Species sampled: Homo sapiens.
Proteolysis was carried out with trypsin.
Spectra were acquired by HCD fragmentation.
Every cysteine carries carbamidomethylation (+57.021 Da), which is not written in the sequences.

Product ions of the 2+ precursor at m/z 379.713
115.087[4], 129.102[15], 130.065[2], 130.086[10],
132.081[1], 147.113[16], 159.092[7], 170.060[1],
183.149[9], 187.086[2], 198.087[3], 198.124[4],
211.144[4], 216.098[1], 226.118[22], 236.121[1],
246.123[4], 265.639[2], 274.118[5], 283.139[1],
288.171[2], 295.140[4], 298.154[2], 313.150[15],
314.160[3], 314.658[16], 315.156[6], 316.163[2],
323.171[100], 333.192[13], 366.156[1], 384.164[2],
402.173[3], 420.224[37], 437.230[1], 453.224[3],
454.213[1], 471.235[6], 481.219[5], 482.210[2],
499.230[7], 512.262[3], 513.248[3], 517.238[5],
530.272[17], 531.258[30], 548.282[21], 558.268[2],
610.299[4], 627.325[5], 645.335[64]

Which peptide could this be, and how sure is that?
LPQSWK
Confidence in the match: 99%

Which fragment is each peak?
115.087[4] unknown, 129.102[15] y1-H2O+, 130.065[2] unknown, 130.086[10] y1-NH3+,
132.081[1] unknown, 147.113[16] y1+, 159.092[7] W immonium, 170.060[1] unknown,
183.149[9] a2+, 187.086[2] unknown, 198.087[3] int(QS-H2O), 198.124[4] int(PQ-CO),
211.144[4] b2+, 216.098[1] int(QS), 226.118[22] int(PQ), 236.121[1] unknown,
246.123[4] int(SW-CO), 265.639[2] y4-H2O++, 274.118[5] int(SW), 283.139[1] unknown,
288.171[2] unknown, 295.140[4] int(PQS-H2O), 298.154[2] unknown, 313.150[15] int(PQS),
314.160[3] unknown, 314.658[16] y5-NH3++, 315.156[6] unknown, 316.163[2] y2-NH3+,
323.171[100] y5++, 333.192[13] y2+, 366.156[1] unknown, 384.164[2] unknown,
402.173[3] unknown, 420.224[37] y3+, 437.230[1] unknown, 453.224[3] unknown,
454.213[1] unknown, 471.235[6] unknown, 481.219[5] unknown, 482.210[2] unknown,
499.230[7] int(PQSW), 512.262[3] unknown, 513.248[3] unknown, 517.238[5] unknown,
530.272[17] y4-H2O+, 531.258[30] y4-NH3+, 548.282[21] y4+, 558.268[2] unknown,
610.299[4] unknown, 627.325[5] y5-H2O+, 645.335[64] y5+

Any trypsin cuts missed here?
None present.

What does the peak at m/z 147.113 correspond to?
That's y1+ at m/z 147.113, in other words the last residue (K), charge 1+.